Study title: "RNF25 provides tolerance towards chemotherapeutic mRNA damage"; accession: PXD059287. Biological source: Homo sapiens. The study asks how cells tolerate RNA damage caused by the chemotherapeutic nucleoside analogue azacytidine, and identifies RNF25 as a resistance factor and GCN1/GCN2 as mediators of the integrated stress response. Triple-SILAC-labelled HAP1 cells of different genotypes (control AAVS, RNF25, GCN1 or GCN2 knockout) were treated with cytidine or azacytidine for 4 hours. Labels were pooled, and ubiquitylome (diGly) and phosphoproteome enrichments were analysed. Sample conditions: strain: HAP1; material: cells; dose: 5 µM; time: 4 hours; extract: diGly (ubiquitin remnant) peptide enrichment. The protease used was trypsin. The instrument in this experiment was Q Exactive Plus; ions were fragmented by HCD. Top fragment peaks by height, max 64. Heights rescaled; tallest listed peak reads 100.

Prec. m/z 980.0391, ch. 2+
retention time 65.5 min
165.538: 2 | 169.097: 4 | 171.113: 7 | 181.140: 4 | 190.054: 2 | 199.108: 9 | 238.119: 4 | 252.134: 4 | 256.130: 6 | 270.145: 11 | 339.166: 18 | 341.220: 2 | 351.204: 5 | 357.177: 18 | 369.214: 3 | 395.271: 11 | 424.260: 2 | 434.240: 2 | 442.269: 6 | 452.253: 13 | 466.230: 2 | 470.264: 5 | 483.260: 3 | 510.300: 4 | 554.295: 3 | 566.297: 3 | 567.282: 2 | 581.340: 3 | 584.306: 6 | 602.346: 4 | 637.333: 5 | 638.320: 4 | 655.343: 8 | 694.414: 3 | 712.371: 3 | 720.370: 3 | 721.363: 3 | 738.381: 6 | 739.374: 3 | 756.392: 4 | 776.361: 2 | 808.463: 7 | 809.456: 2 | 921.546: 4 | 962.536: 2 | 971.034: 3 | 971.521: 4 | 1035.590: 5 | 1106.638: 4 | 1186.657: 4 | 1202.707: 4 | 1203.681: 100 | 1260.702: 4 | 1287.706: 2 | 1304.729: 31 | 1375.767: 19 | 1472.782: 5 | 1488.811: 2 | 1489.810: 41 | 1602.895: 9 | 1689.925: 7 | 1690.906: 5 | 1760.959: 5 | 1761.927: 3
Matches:
* TPASINATPANINLADLTR(+6)	99%
Monoisotopic mass: 1958.0528 Da
Error: +5.5 ppm
Share of listed intensity explained: 89%
Backbone bonds with an ion: 16 of 18
Protein: Transcription elongation factor SPT6 (SUPT6H, Q7KZ85)
Organism: Homo sapiens
Matched peaks: 181.140 [y1] | 395.271 [y3] | 510.300 [y4] | 581.340 [y5] | 694.414 [y6] | 808.463 [y7] | 921.546 [y8] | 1035.590 [y9] | 1106.638 [y10] | 1203.681 [y11] | 602.346 [y11^2] | 1304.729 [y12] | 1375.767 [y13] | 1489.810 [y14] | 1602.895 [y15] | 1689.925 [y16] | 1760.959 [y17] | 199.108 [b2] | 270.145 [b3] | 357.177 [b4] | 470.264 [b5] | 584.306 [b6] | 655.343 [b7] | 756.392 [b8] | 1186.657 [y11-NH3] | 1287.706 [y12-NH3] | 1472.782 [y14-NH3] | 252.134 [b3-H2O] | 339.166 [b4-H2O] | 452.253 [b5-H2O] | 566.297 [b6-H2O] | 567.282 [b6-NH3] | 637.333 [b7-H2O] | 638.320 [b7-NH3] | 738.381 [b8-H2O] | 171.113 [a2] | 442.269 [a5] | 971.034 [parent-H2O^2] | 971.521 [parent-NH3^2] | 169.097 [internal-PA] | 238.119 [internal-PAS-H2O] | 256.130 [internal-PAS] | 341.220 [internal-INL] | 369.214 [internal-PASI] | 483.260 [internal-PASIN] | 554.295 [internal-PASINA]